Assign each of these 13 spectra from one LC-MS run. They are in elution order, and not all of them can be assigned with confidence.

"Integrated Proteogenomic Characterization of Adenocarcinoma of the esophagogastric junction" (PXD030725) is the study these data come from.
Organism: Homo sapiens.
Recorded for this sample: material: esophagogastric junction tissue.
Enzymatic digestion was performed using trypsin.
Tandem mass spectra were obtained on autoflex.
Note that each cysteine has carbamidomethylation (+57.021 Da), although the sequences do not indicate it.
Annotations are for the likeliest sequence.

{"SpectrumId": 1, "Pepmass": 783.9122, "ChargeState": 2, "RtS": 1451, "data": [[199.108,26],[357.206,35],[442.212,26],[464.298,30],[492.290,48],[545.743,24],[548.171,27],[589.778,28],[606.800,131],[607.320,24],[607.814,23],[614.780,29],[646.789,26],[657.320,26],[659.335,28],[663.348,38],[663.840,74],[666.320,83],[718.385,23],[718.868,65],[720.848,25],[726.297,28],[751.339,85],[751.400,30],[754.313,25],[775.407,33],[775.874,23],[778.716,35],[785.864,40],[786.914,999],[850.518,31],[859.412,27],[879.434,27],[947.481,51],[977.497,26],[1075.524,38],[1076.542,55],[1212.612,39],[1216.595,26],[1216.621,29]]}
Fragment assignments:
947.481,y8
1075.524,y9
1212.612,y10
606.800,y10++
663.348,y11++
492.290,b4
977.497,b8
718.868,y12-NH3++
464.298,a4
775.407,precursor-NH3++
First choice: IQIHQEEVQSSLR (0.90)
Calculated monoisotopic mass: 1565.8162 Da | Precursor error: -4.0 ppm | Bonds covered: 5 of 12 | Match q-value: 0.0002

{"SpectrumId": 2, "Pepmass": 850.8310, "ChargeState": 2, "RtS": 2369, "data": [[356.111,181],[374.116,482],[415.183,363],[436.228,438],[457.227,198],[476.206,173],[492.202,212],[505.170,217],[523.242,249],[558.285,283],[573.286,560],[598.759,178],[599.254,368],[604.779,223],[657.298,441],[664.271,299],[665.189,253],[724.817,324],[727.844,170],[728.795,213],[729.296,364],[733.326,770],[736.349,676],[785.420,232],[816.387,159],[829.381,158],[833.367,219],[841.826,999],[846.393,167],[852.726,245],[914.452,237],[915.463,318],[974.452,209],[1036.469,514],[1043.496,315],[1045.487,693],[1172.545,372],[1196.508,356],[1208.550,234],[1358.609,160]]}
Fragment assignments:
436.228,y4
573.286,y5
736.349,y6
1036.469,y8
1196.508,y9
598.759,y9++
664.271,y10++
728.795,y11++
374.116,b3
665.189,b5
833.367,y7-NH3
356.111,b3-H2O
841.826,precursor-H2O++
729.296,y11++ 13C
First choice: EDEMCWNYHGGFR (0.99)
Calculated monoisotopic mass: 1699.6508 Da | Precursor error: -1.9 ppm | Bonds covered: 7 of 12 | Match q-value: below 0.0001
Probable second peptide in the scan: IDLDAEEENIQEGPK (2+), giving b4 457.227, y5 558.285, y8 914.452, y9 1043.496

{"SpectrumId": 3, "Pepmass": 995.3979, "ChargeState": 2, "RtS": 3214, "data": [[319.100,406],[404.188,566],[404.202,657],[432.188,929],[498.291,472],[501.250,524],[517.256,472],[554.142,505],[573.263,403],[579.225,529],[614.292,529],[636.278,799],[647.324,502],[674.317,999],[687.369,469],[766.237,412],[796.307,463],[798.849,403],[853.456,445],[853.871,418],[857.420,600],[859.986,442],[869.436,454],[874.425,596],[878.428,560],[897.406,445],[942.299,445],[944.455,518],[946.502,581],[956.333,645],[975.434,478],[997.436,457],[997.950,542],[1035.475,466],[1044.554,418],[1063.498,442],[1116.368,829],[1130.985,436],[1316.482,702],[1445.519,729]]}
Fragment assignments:
636.278,y5
796.307,y6
956.333,y7
1116.368,y8
1316.482,y10
1445.519,y11
432.188,b4
674.317,b6
874.425,b8
First choice: TCGLLESLCCCTECAR (0.90)
Calculated monoisotopic mass: 1988.7883 Da | Precursor error: -3.5 ppm | Bonds covered: 7 of 15 | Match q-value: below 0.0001

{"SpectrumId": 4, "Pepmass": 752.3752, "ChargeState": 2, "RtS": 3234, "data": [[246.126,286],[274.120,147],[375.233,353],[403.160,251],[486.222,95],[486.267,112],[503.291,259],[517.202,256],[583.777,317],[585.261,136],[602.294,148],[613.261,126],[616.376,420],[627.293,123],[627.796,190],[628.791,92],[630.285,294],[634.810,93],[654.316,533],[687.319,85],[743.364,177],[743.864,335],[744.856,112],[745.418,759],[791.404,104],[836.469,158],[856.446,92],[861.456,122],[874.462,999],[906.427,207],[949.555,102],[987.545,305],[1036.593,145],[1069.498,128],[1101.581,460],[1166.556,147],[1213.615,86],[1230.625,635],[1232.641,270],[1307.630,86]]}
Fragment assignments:
375.233,y3
503.291,y4
616.376,y5
745.418,y6
874.462,y7
987.545,y8
1101.581,y9
1230.625,y10
274.120,b2
403.160,b3
517.202,b4
630.285,b5
486.267,y4-NH3
856.446,y7-H2O
1213.615,y10-NH3
613.261,b5-NH3
246.126,a2
602.294,a5
743.364,precursor-H2O++
743.864,precursor-NH3++
First choice: CIENLEELQSLR (0.99)
Calculated monoisotopic mass: 1502.7399 Da | Precursor error: -2.7 ppm | Bonds covered: 8 of 11 | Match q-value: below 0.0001

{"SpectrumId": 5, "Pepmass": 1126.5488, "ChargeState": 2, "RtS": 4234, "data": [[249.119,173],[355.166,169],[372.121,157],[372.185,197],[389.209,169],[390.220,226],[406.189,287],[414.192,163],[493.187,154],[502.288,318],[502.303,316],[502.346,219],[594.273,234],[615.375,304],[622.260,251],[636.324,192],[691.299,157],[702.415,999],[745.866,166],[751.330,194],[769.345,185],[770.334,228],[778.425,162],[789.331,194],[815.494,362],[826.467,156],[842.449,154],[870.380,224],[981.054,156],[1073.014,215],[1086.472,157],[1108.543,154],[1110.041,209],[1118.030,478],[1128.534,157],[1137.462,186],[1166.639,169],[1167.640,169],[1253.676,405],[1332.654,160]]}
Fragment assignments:
389.209,y3
502.303,y4
615.375,y5
702.415,y6
815.494,y7
1166.639,y10
1253.676,y11
622.260,b5
769.345,b6
1086.472,b9
372.185,y3-NH3
751.330,b6-H2O
594.273,a5
1118.030,precursor-NH3++
1167.640,y10 13C
First choice: LYESEFETSSTYISILNQK (0.99)
Calculated monoisotopic mass: 2251.0896 Da | Precursor error: -2.9 ppm | Bonds covered: 9 of 18 | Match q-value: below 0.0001

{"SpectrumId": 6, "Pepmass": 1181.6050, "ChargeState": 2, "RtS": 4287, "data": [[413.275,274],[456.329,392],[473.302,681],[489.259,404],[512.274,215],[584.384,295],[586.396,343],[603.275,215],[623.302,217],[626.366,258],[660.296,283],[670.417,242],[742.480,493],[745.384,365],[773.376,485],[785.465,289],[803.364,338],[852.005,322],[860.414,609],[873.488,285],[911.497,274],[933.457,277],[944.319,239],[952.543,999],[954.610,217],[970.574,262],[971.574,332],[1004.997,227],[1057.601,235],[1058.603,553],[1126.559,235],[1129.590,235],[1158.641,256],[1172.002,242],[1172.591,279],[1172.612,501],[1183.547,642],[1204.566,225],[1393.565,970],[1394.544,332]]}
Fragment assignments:
473.302,y4
586.396,y5
742.480,y7
1057.601,y10
1158.641,y11
603.275,b5
660.296,b6
773.376,b7
860.414,b8
1204.566,b12
745.384,a7
1172.591,precursor-H2O++
First choice: IELCSGLSEGGTTPSMGVLQVVK (0.90)
Calculated monoisotopic mass: 2361.1920 Da | Precursor error: +1.5 ppm | Bonds covered: 9 of 22 | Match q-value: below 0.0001

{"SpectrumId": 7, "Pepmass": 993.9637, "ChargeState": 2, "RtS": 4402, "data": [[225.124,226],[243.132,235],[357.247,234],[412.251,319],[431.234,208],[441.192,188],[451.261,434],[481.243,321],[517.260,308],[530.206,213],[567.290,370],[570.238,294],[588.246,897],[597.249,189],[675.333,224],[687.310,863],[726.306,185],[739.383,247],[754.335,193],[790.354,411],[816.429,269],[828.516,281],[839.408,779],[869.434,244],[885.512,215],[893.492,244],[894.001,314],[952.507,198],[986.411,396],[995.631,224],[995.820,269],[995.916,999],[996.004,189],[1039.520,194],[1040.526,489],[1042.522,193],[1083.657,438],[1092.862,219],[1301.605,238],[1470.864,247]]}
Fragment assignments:
451.261,y3
839.408,y6
952.507,y7
1039.520,y8
588.246,b5
687.310,b6
441.192,b4-H2O
570.238,b5-H2O
First choice: SLEEEVTCSICLDYLR (0.90)
Calculated monoisotopic mass: 1985.9074 Da | Precursor error: +2.7 ppm | Bonds covered: 6 of 15 | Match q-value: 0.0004

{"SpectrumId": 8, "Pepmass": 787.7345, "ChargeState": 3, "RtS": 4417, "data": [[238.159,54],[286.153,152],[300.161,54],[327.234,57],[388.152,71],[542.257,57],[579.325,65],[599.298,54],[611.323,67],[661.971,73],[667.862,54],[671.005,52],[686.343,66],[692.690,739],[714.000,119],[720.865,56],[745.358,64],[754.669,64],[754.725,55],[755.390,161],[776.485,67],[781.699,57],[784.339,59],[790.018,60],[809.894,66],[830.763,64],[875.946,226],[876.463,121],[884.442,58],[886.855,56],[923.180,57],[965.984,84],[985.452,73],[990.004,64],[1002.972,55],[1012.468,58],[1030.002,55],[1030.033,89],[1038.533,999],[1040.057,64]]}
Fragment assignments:
720.865,y13++
875.946,y16++
990.004,y18++
1038.533,y19++
692.690,y19+++
286.153,b2
611.323,b5
1030.002,y19-NH3++
First choice: VWPDLPNVIVDGSLDHETQVK (0.60)

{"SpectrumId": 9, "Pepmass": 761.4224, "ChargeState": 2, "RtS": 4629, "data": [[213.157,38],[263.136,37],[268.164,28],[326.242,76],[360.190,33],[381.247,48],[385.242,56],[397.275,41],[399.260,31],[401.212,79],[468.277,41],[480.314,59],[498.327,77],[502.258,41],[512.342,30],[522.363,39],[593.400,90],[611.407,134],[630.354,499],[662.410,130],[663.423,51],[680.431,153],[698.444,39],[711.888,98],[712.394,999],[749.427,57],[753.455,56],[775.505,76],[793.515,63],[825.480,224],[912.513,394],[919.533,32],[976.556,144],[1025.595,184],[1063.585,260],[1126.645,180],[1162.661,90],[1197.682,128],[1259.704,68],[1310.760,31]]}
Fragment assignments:
749.427,y6
919.533,y8
976.556,y9
1063.585,y10
1162.661,y11
1259.704,y12
630.354,y12++
711.888,y13++
263.136,b2
360.190,b3
First choice: VYPVSGGLSNLLFR (0.99)
Calculated monoisotopic mass: 1520.8351 Da | Precursor error: -3.2 ppm | Bonds covered: 7 of 13 | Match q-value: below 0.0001
Probable second peptide in the scan: VLLATLSIPITPER (2+), giving b2 213.157, b3 326.242, y3 401.212, b5 498.327, y4 502.258, b6 611.407, b7 698.444, y6 712.394, y7 825.480, y8 912.513, y9 1025.595, y10 1126.645, y11 1197.682, y12 1310.760

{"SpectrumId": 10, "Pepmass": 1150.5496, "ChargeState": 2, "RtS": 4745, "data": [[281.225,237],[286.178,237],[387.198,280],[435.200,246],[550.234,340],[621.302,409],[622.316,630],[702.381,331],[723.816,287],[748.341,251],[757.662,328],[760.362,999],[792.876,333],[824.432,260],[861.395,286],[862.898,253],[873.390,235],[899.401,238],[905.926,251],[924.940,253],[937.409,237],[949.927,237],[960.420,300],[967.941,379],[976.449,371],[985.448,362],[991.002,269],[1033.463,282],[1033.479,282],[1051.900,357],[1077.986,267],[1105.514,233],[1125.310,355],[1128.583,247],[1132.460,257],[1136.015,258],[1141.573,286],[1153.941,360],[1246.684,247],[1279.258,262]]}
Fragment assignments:
435.200,y3
550.234,y4
760.362,y6
976.449,y8
702.381,b7-H2O
First choice: SISFSVVFQEAEDTPLDQCK (0.60)

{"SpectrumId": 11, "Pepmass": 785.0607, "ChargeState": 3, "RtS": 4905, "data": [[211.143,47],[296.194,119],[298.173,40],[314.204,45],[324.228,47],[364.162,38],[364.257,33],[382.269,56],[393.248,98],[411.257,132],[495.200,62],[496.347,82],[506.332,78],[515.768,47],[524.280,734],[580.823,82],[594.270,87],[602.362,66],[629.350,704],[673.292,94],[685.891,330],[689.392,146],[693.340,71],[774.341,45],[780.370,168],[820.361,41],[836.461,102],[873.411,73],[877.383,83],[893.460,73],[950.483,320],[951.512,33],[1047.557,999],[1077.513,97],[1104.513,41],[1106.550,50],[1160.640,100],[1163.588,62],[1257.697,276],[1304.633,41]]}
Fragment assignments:
364.162,y3
495.200,y4
594.270,y5
693.340,y6
780.370,y7
893.460,y8
950.483,y9
1106.550,y11
1163.588,y12
298.173,b3
774.341,b8
873.411,b9
1077.513,b11
1304.633,b14
First choice: VTPGSTCAVFGLGGVGLSVVMGCK (0.99)
Calculated monoisotopic mass: 2352.1640 Da | Precursor error: -1.6 ppm | Bonds covered: 14 of 23 | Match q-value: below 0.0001
Probable second peptide in the scan: ISLPLPNFSSLNLR (2+), giving b3 314.204, b4 411.257, y5 602.362, y6 689.392, y7 836.461, y9 1047.557, y10 1160.640, y11 1257.697

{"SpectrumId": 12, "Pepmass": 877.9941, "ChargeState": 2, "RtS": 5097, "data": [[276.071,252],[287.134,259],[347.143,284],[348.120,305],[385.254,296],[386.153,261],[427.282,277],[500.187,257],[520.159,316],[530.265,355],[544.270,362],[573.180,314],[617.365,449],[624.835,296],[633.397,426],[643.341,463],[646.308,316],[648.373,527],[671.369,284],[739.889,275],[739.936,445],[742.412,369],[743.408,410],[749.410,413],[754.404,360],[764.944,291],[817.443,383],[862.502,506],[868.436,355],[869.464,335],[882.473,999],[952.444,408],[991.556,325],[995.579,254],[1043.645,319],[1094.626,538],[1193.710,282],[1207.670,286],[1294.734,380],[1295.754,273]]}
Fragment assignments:
617.365,y5
882.473,y7
995.579,y8
1094.626,y9
1193.710,y10
1294.734,y11
739.936,y13++
287.134,y2-NH3
544.270,b5-H2O
643.341,b6-H2O
742.412,b7-H2O
869.464,precursor-NH3++
First choice: FEALTVVIQHLLSER (0.99)
Calculated monoisotopic mass: 1753.9727 Da | Precursor error: +0.6 ppm | Bonds covered: 7 of 14 | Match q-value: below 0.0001

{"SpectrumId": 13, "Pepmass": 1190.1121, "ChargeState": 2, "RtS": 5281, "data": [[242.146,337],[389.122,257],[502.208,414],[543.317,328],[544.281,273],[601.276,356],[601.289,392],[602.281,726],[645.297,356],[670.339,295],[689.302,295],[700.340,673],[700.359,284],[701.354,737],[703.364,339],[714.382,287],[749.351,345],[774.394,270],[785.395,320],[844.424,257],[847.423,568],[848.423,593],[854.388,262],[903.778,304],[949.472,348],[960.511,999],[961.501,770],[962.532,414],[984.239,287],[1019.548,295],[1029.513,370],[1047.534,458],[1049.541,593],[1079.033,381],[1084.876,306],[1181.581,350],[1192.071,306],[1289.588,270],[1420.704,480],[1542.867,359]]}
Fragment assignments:
502.208,b5
601.289,b6
700.359,b7
847.423,b8
960.511,b9
1047.534,b10
701.354,y12-H2O++
1029.513,b10-H2O
1019.548,a10
1181.581,precursor-NH3++
848.423,b8 13C
First choice: SDADLVVFLSPLTTFQDQLNR (0.90)
Calculated monoisotopic mass: 2378.2118 Da | Precursor error: -0.9 ppm | Bonds covered: 6 of 20 | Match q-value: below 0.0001